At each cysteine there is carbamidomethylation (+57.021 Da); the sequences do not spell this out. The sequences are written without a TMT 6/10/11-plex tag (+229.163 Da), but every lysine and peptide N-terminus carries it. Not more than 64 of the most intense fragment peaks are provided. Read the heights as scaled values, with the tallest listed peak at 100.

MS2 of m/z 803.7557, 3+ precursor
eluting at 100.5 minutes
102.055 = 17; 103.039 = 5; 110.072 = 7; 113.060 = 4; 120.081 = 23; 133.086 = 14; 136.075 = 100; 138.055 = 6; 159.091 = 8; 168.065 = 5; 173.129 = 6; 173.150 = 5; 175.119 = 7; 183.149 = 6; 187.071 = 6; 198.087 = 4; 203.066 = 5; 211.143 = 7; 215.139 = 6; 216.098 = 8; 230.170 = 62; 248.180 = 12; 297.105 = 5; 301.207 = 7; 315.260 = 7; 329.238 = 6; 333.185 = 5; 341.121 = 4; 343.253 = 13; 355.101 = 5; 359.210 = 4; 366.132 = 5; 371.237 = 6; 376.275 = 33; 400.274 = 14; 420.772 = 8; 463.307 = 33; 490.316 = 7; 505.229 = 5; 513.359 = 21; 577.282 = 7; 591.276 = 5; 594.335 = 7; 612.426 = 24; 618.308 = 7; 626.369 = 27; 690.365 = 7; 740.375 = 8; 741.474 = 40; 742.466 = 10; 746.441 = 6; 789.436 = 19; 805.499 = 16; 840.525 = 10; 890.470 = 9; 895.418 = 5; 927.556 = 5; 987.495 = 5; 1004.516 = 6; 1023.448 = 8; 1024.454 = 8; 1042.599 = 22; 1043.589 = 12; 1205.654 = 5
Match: AVLVEVSDYAENTYYSK
Conf.: firm, 99%
Could also be: none in contention
Modifications: only the fixed ones
Precursor error: -2.7 ppm
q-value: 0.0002
From protein: Carbonic anhydrase (CA6, B7X749)
Residues: 161-177
Taxon: Equus caballus
Neutral mass: 2408.245 Da
Specificity: one end was not made by the enzyme
Order taken from the database: A10-E11
Fragment matches: {"376.275": "y1", "463.307": "y2", "626.369": "y3", "789.436": "y4", "890.470": "y5", "1004.516": "y6", "301.207": "b1", "400.274": "b2", "513.359": "b3", "612.426": "b4", "741.474": "b5", "840.525": "b6", "927.556": "b7", "1042.599": "b8", "1205.654": "b9", "987.495": "y6-NH3", "198.087": "internal NT-H2O", "203.066": "internal SD", "216.098": "internal NT", "102.055": "E immonium", "136.075": "Y immonium", "230.170": "tag ion"}

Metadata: This one is from Equus caballus. Sample conditions: material: saliva; mixed conditions: acute abdominal disease and healthy horses with pooled internal standard. enzyme=trypsin. Acquisition instrument: Q Exactive Plus.